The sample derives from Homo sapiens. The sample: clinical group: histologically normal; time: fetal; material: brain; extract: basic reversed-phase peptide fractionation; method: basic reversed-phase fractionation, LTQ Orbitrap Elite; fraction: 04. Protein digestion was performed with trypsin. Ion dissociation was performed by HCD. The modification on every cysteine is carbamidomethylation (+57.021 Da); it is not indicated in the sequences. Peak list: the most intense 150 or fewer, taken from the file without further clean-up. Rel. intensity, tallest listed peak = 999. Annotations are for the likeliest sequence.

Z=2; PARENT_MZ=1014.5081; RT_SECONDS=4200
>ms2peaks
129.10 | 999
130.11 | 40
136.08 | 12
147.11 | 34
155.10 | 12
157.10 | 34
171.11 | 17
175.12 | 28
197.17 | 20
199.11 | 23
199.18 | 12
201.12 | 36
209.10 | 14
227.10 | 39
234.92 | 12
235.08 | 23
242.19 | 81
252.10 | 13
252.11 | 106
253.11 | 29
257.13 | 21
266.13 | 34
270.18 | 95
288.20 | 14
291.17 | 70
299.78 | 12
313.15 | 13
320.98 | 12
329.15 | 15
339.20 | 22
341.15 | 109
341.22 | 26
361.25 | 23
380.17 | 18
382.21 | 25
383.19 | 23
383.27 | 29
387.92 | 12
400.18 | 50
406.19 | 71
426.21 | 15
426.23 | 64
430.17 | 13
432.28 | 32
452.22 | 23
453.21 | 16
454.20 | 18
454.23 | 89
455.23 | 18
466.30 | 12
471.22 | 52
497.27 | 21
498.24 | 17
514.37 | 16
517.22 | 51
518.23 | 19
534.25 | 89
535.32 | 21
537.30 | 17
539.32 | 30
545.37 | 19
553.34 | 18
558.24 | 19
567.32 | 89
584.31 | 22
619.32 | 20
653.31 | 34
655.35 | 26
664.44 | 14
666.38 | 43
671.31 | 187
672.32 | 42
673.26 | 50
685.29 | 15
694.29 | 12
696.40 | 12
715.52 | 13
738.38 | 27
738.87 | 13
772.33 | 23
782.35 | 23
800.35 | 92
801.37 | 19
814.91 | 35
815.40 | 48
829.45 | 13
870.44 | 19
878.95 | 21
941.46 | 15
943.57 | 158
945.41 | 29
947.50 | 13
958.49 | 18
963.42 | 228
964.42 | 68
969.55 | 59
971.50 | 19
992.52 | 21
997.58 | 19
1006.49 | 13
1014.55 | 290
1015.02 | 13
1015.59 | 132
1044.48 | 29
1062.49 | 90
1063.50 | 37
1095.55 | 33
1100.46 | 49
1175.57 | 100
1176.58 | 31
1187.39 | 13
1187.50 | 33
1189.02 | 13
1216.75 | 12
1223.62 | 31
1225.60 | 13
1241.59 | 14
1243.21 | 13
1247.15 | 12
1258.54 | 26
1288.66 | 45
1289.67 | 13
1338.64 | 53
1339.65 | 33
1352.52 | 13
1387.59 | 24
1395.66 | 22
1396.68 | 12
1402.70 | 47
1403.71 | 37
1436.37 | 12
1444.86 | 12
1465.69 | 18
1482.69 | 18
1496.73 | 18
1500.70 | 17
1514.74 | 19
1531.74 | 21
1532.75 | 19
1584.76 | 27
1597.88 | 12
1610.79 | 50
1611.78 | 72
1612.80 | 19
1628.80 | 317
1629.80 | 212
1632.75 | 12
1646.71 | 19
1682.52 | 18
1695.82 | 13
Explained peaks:
y1-H2O+	129.10
y14+	1628.80
y8+	963.42
y14+ isotope	1629.80
y6+	671.31
int PEN	341.15
y10+	1175.57
y7+	800.35
y9+	1062.49
int PENLL	567.32
int PENL	454.23
y5+	534.25
y14-NH3+	1611.78
y4+	406.19
y3+	291.17
y8+ isotope	964.42
y5-NH3+	517.22
y14-H2O+	1610.79
y14++ isotope	815.40
y12+	1402.70
y11+	1288.66
int PENLLV	666.38
y6+ isotope	672.32
y1-H2O+ isotope	130.11
y12+ isotope	1403.71
y9+ isotope	1063.50
y14++	814.91
y1+	147.11
y6-H2O+	653.31
y10+ isotope	1176.58
y8-H2O+	945.41
y9-H2O+	1044.48
int NLL	341.22
b3-H2O+	382.21
b3-NH3+	383.19
y7-H2O+	782.35
y13+	1531.74
b4+	497.27
y15++	878.95
y5-NH3+ isotope	518.23
y15-NH3++	870.44
int YEHQ	558.24
y13+ isotope	1532.75
int PENL isotope	455.23
b16++	941.46
int YEH	430.17
b12-H2O++	738.87
y11+ isotope	1289.67
Imm-Y	136.08
Sequences that fit:
  [+43.0058]-DIKPENLLVYEHQDGSK (prob. 0.99)
Modifications: carbamylation on the N-terminus
Calculated mass: 2026.9960 Da
Bond coverage: 14 of 16
Protein: Serine/threonine-protein kinase DCLK1 (DCLK1, O15075)
Protein positions: 511-527
Taxon: Homo sapiens
Precursor neutral mass: 2027.002 Da
Order not fixed by the main ion series: D1-I2, G15-S16